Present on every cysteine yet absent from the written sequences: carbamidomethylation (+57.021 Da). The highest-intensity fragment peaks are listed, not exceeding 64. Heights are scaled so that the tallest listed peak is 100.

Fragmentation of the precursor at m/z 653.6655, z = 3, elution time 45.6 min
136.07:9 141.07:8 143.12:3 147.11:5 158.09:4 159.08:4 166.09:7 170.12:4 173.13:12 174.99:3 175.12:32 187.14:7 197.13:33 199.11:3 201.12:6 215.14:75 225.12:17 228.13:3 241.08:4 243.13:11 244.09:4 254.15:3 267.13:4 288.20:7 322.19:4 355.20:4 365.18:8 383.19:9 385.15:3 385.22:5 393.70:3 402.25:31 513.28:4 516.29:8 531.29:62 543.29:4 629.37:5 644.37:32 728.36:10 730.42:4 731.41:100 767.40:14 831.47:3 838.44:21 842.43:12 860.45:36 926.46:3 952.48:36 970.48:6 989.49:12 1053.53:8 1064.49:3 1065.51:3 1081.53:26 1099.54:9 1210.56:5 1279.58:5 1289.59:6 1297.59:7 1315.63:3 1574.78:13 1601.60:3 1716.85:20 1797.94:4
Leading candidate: ELGTIRDANEESLENLR [high]
Modified residues: none | Calculated monoisotopic mass: 1957.9705 Da | Matched intensity: 76% | From protein: Paramyosin (A0A3Q0KEE5) | Location: 96-112 | Protein's organism: Schistosoma mansoni | Stretches of unproven order: E1-L2, G3-R6, D7-N9
Assigned peaks:
| m/z | ion |
|---|---|
| 175.12 | y1 |
| 288.20 | y2 |
| 402.25 | y3 |
| 531.29 | y4 |
| 644.37 | y5 |
| 731.41 | y6 |
| 860.45 | y7 |
| 989.49 | y8 |
| 1289.59 | y11 |
| 1716.85 | y15 |
| 243.13 | b2 |
| 1099.54 | b10 |
| 158.09 | y1-NH3 |
| 385.22 | y3-NH3 |
| 513.28 | y4-H2O |
| 842.43 | y7-H2O |
| 225.12 | b2-H2O |
| 383.19 | b4-H2O |
| 767.40 | b7-H2O |
| 838.44 | b8-H2O |
| 952.48 | b9-H2O |
| 1081.53 | b10-H2O |
| 1210.56 | b11-H2O |
| 215.14 | a2 |
| 141.07 | int GT-H2O |
| 159.08 | int GT |
| 173.13 | int SL-CO |
| 201.12 | int SL |
| 228.13 | int NL |
| 244.09 | int NE |

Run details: The analysed material came from Schistosoma mansoni. Sample details: material: esophageal fragment; time: adult, 45 days after mouse infection. The digesting enzyme was trypsin.